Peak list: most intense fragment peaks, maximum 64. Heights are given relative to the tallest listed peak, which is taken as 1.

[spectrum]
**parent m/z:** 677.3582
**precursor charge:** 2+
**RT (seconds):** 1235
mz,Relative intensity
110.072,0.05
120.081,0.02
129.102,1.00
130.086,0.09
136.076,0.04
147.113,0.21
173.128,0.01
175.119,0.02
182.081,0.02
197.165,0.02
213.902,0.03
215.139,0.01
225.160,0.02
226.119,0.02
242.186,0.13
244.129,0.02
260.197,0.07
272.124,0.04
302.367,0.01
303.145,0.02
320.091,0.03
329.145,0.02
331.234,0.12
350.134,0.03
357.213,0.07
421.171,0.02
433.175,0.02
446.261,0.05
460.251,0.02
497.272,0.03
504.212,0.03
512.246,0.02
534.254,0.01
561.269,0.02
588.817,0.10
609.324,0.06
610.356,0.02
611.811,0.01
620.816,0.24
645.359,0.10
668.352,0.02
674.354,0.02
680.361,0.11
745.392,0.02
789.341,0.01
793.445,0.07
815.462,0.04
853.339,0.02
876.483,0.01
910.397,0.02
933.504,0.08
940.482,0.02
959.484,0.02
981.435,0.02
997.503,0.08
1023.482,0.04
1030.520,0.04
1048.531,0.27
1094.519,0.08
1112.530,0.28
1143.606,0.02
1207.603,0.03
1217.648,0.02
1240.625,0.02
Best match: IKDGM[+15.9949]IAYDALK
Probability: 99%
Modifications: oxidation on M5; Molecular formula: C60H100N14O19S; Precursor error: +0.6 ppm; Bonds covered: 11 of 11; Observed mass: 1352.702 Da
Peak assignments: 129.102 = y(1)-H2O+, 1112.530 = y(10)+, 1048.531 = y(10)-CH4SO+, 620.816 = y(11)++, 147.113 = y(1)+, 242.186 = b(2)+, 331.234 = y(3)+, 680.361 = y(6)+, 645.359 = precursor-CH4SO++, 588.817 = y(11)-CH4SO++, 130.086 = y(1)-NH3+, 997.503 = y(9)+, 1094.519 = b(10)+, 933.504 = y(9)-CH4SO+, 357.213 = b(3)+, 260.197 = y(2)+, 793.445 = y(7)+, 609.324 = y(5)+, 446.261 = y(4)+, 1030.520 = b(10)-CH4SO+, 1023.482 = b(9)+, 136.076 = imm(Y), 497.272 = b(5)-CH4SO+, 320.091 = internal-DGM[+15.9949], 1207.603 = b(11)+, 350.134 = internal-AYD, 561.269 = b(5)+, 674.354 = b(6)+, 959.484 = b(9)-CH4SO+, 225.160 = b(2)-NH3+, 745.392 = b(7)+, 244.129 = internal-KD, 668.352 = precursor-H2O++, 512.246 = b(9)++, 1143.606 = b(11)-CH4SO+, 940.482 = y(8)+, 610.356 = b(6)-CH4SO+, 421.171 = internal-AYDA, 433.175 = internal-DGM[+15.9949]I, 1240.625 = y(11)+, 876.483 = y(8)-CH4SO+, 611.811 = y(11)-H2O++

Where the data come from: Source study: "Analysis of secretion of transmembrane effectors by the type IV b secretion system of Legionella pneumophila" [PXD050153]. Sample from Legionella pneumophila. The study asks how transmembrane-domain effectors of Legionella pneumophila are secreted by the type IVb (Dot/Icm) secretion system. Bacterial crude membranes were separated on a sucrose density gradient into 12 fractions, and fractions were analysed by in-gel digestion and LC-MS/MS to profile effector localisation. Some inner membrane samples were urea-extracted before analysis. Protein cleavage by trypsin. Recorded with HCD fragmentation (instrument: Q Exactive).